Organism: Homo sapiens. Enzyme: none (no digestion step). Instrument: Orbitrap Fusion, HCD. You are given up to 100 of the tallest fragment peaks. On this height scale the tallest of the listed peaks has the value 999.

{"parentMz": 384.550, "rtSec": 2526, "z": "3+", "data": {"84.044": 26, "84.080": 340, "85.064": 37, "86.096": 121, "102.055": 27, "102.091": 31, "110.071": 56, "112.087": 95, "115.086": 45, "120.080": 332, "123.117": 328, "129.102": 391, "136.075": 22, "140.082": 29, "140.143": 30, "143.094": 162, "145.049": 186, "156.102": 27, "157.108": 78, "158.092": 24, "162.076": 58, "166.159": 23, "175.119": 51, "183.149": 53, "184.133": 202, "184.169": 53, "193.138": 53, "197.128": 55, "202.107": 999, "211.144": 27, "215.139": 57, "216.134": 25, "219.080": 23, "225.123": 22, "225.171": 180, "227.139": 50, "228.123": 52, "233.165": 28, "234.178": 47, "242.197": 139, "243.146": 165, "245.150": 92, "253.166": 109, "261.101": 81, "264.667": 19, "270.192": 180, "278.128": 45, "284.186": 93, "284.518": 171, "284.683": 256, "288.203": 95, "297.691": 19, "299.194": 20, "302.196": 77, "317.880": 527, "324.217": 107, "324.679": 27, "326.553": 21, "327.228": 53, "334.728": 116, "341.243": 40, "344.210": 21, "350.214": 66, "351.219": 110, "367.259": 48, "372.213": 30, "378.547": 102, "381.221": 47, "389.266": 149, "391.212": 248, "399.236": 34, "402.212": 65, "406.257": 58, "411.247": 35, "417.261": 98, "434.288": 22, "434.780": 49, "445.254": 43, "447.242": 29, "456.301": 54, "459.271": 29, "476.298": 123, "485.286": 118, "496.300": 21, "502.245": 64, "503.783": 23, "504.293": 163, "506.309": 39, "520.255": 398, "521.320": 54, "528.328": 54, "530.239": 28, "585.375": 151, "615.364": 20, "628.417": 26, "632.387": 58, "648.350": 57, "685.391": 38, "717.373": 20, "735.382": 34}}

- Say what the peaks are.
  278.13 = y2 +RC | 391.21 = y3 +L | 520.26 = y4 +E | 648.35 = y5 +K | 324.68 = y5^2 | 735.38 = y6 +S | 270.19 = b2 +RL | 417.26 = b3 +F | 504.29 = b4 +S | 632.39 = b5 +K | 381.22 = b6^2 +E | 261.10 = y2-NH3 | 502.25 = y4-H2O | 717.37 = y6-H2O | 253.17 = b2-NH3 | 615.36 = b5-NH3 | 372.21 = b6-H2O^2 | 242.20 = a2 | 389.27 = a3 | 476.30 = a4 | 378.55 = precursor-H2O^3 | 399.24 = internal ELR | 84.04 = immonium E-H2O | 84.08 = immonium K-NH3 | 86.10 = immonium L/I | 102.06 = immonium E | 112.09 = immonium R-NH3 | 120.08 = immonium F

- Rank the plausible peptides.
  RLFSKELRC
P(correct): 99%
Also possible: none found

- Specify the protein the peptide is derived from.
  Transcription initiation factor TFIID subunit 13 (TAF13, Q15543), residues 30 to 38.

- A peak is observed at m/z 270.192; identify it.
  Ion: b2. m/z: 270.192. Corresponds to the first 2 residues (RL), charge 1+.

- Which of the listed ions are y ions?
  y2, y3, y4, y5 and y6.